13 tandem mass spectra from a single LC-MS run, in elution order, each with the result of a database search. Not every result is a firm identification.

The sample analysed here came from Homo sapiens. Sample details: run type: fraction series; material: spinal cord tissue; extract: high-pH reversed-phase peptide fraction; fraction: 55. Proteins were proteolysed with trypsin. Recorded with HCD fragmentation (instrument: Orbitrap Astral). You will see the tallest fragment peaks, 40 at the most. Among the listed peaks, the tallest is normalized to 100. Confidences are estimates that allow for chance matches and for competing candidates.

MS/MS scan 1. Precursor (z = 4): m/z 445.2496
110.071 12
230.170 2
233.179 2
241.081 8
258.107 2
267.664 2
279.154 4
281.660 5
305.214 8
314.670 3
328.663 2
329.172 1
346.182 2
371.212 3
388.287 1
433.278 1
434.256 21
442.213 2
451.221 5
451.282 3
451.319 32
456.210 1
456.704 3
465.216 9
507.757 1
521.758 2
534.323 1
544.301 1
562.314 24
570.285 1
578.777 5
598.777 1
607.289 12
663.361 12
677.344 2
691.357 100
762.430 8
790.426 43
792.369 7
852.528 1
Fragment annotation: y(1) +K(tmtpro) (451.32), b(1) +(tmtpro)-E (434.26), b(3) +NE (677.34), b(4) +D (792.37), b(5)(2+) +H (465.22), b(6)(2+) +L (521.76), b(7)(2+) +N (578.78), b(8)(2+) +G (607.29), y(9)-H2O(2+) (663.36), b(5)-H2O(2+) (456.21), b(5)-NH3(2+) (456.70), b(8)-NH3(2+) (598.78), immonium H (110.07), whole tag (305.21)
ID: (tmtpro)-ENEDHLNGLK(tmtpro) via the M+1 peak
Match confidence: high

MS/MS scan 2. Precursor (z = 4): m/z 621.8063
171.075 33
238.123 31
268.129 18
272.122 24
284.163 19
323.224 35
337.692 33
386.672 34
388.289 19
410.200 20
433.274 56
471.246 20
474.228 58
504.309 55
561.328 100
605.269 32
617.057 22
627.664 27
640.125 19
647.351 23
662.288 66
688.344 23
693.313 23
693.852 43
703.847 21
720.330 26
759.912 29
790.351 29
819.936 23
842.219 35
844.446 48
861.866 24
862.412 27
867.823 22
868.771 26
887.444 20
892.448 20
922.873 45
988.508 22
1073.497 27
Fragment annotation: y(4) (474.23), y(5) +M (605.27), y(6) +G (662.29), y(7) +Q (790.35), y(10) +P(ox)GL (1073.50), b(2) +(tmtpro)-GA (433.27), b(3) +A (504.31), b(4) +G (561.33), b(7) +P(ox)P(ox)G (844.45), y(7)-H2O(2+) (386.67), P(ox)GP internal (268.13), GTP(ox) internal (272.12), PP(ox)GAA internal (410.20)
ID: (tmtpro)-GAAGP(ox)P(ox)GPP(ox)GAAGTP(ox)GLQGMP(ox)GER
Match confidence: very low

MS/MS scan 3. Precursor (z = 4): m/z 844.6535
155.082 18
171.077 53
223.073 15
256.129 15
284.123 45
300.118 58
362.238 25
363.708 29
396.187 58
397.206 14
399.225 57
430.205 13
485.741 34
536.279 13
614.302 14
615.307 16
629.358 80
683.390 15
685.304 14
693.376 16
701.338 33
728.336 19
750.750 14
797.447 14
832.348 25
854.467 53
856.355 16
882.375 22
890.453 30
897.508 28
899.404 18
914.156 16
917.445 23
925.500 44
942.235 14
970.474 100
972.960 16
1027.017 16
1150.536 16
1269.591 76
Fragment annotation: y(6) (614.30), y(7) +S (701.34), y(10) +P(ox)GV (970.47), y(10)(2+) (485.74), y(13) +P(ox)GE (1269.59), y(15)(2+) +GE (728.34), b(1) +(tmtpro)-G (362.24), b(4) +PP(ox)G (629.36), b(6) +PA (797.45), b(7) +G (854.47), b(8) +A (925.50), a(8) (897.51), GP internal (155.08), P(ox)G internal (171.08), PGE internal (284.12), GEP(ox) internal (300.12), P(ox)GPQ internal (396.19), PQGF internal (430.21)
ID: (tmtpro)-GPP(ox)GPAGAP(ox)GPQGFQGNPGEP(ox)GEP(ox)GVSGPMGPR
Match confidence: very low
Alternatives: (tmtpro)-GPP(ox)GPAGAPGPQGFQGNP(ox)GEP(ox)GEP(ox)GVSGPMGPR, very low
Too few site-determining ions to place the modification firmly.

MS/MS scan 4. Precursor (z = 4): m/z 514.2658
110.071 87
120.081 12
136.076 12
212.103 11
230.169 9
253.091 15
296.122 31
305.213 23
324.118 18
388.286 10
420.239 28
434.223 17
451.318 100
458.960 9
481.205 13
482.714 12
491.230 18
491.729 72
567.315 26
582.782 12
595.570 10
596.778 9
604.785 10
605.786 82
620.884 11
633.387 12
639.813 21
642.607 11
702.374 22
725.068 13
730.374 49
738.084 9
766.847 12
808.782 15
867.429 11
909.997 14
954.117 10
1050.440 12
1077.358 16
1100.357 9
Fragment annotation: y(1) +K(tmtpro) (451.32), y(3) +E(-h2o)A (633.39), b(1) +(tmtpro)-D (420.24), b(2) +F (567.32), b(3) +Y (730.37), b(4) +H (867.43), b(4)(2+) (434.22), b(5)(2+) +D (491.73), b(7)(2+) +LD (605.79), b(10)(2+) +PNE(-h2o) (766.85), b(7)-H2O(2+) (596.78), a(3) (702.37), PN internal (212.10), HD internal (253.09), HDLD internal (481.21), immonium H (110.07), immonium F (120.08), immonium Y (136.08), whole tag (305.21)
ID: (tmtpro)-DFYHDLDPNE(-h2o)AK(tmtpro)
Match confidence: medium
Alternatives: (tmtpro)-DFYHDLD(-h2o)PNEAK(tmtpro), very low
Too few site-determining ions to place the modification firmly.

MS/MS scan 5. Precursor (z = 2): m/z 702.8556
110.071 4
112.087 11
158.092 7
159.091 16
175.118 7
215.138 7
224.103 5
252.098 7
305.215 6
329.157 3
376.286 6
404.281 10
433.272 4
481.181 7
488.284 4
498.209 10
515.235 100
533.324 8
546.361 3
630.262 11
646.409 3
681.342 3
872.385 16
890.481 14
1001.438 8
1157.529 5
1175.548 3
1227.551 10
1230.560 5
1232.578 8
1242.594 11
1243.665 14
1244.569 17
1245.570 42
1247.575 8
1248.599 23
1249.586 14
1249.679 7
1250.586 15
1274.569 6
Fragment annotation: y(1) +R (175.12), y(3) +N(-nh3)G (329.16), y(4) +W (515.24), y(5) +D (630.26), y(7) +LE (872.39), y(8) +E (1001.44), b(1) +(tmtpro)-V (404.28), b(2) +E (533.32), b(3) +L (646.41), b(5) +ED (890.48), y(1)-NH3 (158.09), y(4)-NH3 (498.21), a(1) (376.29), immonium R-NH3 (112.09), immonium W (159.09), whole tag (305.22)
ID: (tmtpro)-VELEDWN(-nh3)GR
Match confidence: medium

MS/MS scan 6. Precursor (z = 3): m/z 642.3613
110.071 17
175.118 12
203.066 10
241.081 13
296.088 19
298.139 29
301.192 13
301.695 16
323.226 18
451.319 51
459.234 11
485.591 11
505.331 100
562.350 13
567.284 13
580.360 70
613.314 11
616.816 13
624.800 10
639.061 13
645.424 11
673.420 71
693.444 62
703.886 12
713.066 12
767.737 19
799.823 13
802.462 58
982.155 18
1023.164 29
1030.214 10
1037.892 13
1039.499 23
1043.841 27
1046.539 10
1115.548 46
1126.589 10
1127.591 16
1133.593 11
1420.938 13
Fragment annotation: y(1) +K(tmtpro) (451.32), y(2) +E (580.36), y(3) +L (693.44), b(2) +(tmtpro)-SL (505.33), b(4) +PA (673.42), b(5) +E (802.46), b(7) +ED (1046.54), y(2)-H2O (562.35), b(8)-H2O (1115.55), a(4) (645.42), DS internal (203.07), PAE internal (298.14)
ID: (tmtpro)-SLPAEEDSVLEK(tmtpro)
Match confidence: high

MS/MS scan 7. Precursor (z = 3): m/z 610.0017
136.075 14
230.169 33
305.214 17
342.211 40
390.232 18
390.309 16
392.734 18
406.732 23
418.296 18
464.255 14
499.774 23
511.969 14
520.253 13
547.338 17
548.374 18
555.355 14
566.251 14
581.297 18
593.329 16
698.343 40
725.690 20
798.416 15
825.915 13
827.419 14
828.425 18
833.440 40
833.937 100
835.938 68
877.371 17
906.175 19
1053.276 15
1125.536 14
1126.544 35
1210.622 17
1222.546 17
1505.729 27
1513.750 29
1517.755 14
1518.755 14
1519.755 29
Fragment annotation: y(2) +PK(tmtpro) (548.37), y(5)(2+) +D(na)EL (464.26), y(6)(2+) +A (499.77), y(8) +PD (1210.62), b(1) +(tmtpro)-L (418.30), b(2) +E (547.34), whole tag (305.21)
ID: (tmtpro)-LEAPDADELPK(tmtpro) and a sodium ion in place of a proton (+21.982 Da), position not fixed by the fragments
Match confidence: low

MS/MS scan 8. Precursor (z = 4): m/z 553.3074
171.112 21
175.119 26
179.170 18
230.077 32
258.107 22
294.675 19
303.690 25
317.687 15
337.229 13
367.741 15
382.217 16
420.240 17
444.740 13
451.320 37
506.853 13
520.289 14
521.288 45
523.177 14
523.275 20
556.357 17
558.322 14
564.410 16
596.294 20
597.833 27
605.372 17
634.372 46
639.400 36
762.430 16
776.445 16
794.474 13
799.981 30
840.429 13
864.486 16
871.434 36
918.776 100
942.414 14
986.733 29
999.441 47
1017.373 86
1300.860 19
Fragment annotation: y(1) +K(tmtpro) (451.32), b(1) +(tmtpro)-D (420.24), b(2) +T (521.29), b(3) +L (634.37), b(4) +Q (762.43), y(4)-NH3 (776.45)
ID: (tmtpro)-DTLQEANDILNN(deam)LK(tmtpro)
Match confidence: low
Alternatives: (tmtpro)-DTLQEANDILN(deam)NLK(tmtpro), very low

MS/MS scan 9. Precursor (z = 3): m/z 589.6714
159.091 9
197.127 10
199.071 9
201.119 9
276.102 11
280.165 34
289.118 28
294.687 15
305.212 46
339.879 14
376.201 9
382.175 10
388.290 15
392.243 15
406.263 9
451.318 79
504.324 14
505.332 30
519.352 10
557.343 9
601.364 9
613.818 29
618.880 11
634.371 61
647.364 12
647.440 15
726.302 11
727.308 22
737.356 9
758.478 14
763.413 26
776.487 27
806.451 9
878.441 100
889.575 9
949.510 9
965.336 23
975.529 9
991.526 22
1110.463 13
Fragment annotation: y(1) +K(tmtpro) (451.32), y(3) +T(-h2o)L (647.44), y(4) +E (776.49), y(5) +L (889.58), b(1) +(tmtpro)-S (392.24), b(2) +L (505.33), b(3) +E (634.37), b(4) +E (763.41), b(5) +D (878.44), b(6) +L (991.53), y(4)-H2O (758.48), T(-h2o)L internal (197.13), whole tag (305.21)
ID: (tmtpro)-SLEEDLET(-h2o)LK(tmtpro)
Match confidence: fairly high

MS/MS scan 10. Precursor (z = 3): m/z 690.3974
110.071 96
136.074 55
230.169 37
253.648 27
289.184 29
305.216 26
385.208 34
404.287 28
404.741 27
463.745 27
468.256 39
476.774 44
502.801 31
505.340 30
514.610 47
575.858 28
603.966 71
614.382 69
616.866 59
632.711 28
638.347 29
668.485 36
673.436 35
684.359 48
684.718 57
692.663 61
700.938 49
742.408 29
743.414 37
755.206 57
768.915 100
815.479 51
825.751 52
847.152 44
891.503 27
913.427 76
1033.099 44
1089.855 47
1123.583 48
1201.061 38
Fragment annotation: y(2) +YK(tmtpro) (614.38), y(4) +NY (891.50), b(4) (815.48), b(5)(2+) +H (476.77), b(5)-NH3(2+) (468.26), a(3) (673.44), precursor-NH3(3+) (684.72), immonium H (110.07), immonium Y (136.07), whole tag (305.22)
ID: (tmtpro)-PLWNHLLNYYK(tmtpro)
Match confidence: low

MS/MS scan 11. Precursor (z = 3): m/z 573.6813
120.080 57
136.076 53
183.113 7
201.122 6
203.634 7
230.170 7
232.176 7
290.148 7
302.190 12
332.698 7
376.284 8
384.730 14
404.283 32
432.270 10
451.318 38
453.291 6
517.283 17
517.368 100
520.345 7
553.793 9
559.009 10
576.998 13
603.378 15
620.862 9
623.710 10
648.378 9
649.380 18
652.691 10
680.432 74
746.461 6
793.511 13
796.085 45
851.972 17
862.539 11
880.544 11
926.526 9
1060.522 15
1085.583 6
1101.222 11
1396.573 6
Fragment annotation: y(1) +K(tmtpro) (451.32), y(2) +S(-h2o) (520.35), y(4)(2+) +FT (384.73), y(6) +SA (926.53), b(1) +(tmtpro)-V (404.28), b(2) +L (517.37), b(3) +Y (680.43), b(4) +L (793.51), b(5) +S (880.54), y(3)-H2O (603.38), y(3)-H2O(2+) (302.19), y(9)-H2O(2+) (649.38), b(5)-H2O (862.54), a(1) (376.28), LS-H2O internal (183.11), LS internal (201.12), immonium F (120.08), immonium Y (136.08)
ID: (tmtpro)-VLYLSAFTS(-h2o)K(tmtpro)
Match confidence: medium
Alternatives: (tmtpro)-VLYLSAFT(-h2o)SK(tmtpro), very low
Too few site-determining ions to place the modification firmly.

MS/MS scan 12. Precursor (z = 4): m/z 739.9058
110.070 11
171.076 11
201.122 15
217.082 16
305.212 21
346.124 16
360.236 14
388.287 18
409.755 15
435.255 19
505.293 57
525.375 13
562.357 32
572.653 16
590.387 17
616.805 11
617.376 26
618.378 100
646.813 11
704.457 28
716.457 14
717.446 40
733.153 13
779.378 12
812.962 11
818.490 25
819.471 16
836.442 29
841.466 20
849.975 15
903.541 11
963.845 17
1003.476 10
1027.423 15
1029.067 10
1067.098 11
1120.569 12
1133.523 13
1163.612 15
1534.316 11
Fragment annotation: no ion series assigned
ID: unassigned

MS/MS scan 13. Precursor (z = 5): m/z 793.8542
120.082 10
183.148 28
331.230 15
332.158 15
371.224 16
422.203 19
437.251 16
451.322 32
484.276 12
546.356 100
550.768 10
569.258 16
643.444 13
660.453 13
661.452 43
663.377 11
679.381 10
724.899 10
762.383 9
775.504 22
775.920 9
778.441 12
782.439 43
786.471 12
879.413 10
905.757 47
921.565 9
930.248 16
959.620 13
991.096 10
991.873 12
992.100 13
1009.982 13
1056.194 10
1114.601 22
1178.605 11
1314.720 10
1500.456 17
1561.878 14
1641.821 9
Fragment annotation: y(1) +K(tmtpro) (451.32), y(3) +PL (661.45), y(3)(2+) (331.23), y(4) +N (775.50), y(6) +LA (959.62), y(16)(2+) (991.10), b(2) +(tmtpro)-LQ (546.36), b(8) (1114.60), b(10) +LS (1314.72), y(3)-H2O (643.44), SPF internal (332.16), PPSGTE internal (569.26), immonium F (120.08)
ID: (tmtpro)-LQPPSGTELSPFSPIQPPAAITQVMLLANPLK(tmtpro) via the M+1 peak
Match confidence: fairly high